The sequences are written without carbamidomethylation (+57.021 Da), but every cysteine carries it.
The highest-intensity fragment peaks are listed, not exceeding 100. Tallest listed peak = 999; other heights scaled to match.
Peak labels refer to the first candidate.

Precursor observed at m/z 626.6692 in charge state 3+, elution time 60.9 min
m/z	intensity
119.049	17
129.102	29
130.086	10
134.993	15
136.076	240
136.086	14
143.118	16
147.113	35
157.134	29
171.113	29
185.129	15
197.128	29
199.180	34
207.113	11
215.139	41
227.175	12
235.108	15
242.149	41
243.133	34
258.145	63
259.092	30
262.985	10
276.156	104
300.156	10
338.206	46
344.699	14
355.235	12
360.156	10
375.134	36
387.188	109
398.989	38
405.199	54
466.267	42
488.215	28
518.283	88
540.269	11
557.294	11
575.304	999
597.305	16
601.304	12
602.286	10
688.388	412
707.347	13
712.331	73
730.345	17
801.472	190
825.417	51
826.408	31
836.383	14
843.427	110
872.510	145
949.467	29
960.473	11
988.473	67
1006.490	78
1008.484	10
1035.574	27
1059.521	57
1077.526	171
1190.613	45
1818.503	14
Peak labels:
* 147.113 = y1
* 276.156 = y2
* 405.199 = y3
* 518.283 = y4
* 575.304 = y5
* 688.388 = y6
* 344.699 = y6++
* 801.472 = y7
* 872.510 = y8
* 1035.574 = y9
* 243.133 = b2
* 730.345 = b6
* 843.427 = b7
* 1006.490 = b8
* 1077.526 = b9
* 1190.613 = b10
* 129.102 = y1-H2O
* 130.086 = y1-NH3
* 258.145 = y2-H2O
* 387.188 = y3-H2O
* 557.294 = y5-H2O
* 338.206 = b3-H2O
* 466.267 = b4-H2O
* 597.305 = b5-H2O
* 712.331 = b6-H2O
* 825.417 = b7-H2O
* 826.408 = b7-NH3
* 988.473 = b8-H2O
* 1059.521 = b9-H2O
* 215.139 = a2
* 143.118 = internal-LG-CO
* 157.134 = internal-AL-CO
* 171.113 = internal-LG
* 185.129 = internal-AL
* 199.180 = internal-LL-CO
* 207.113 = internal-YA-CO
* 227.175 = internal-LL
* 235.108 = internal-YA
* 242.149 = internal-LQ
* 259.092 = internal-EE
* 300.156 = internal-GIE
* 355.235 = internal-LLQ
* 360.156 = internal-MDL
* 375.134 = internal-QMD
* 488.215 = internal-LQMD
* 136.076 = imm Y
Putative IDs:
  ELLQMDLYALLGIEEK (confident, 99%)
PTMs: none
Chemical formula: C85H140N18O27S
Theoretical neutral mass: 1876.9856 Da
Share of listed intensity explained: 94%
Cleavages seen: 11 of 15
Source protein: DnaJ homolog subfamily C member 17 (DNAJC17, Q9NVM6)
Location: 6-21
Taxon: Homo sapiens
Observed mass: 1876.986 Da
Residues the ladder does not order: E1-L2, L3-D6

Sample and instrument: Organism(s): Homo sapiens. Proteolysis: trypsin. The experiment used HCD for fragmentation.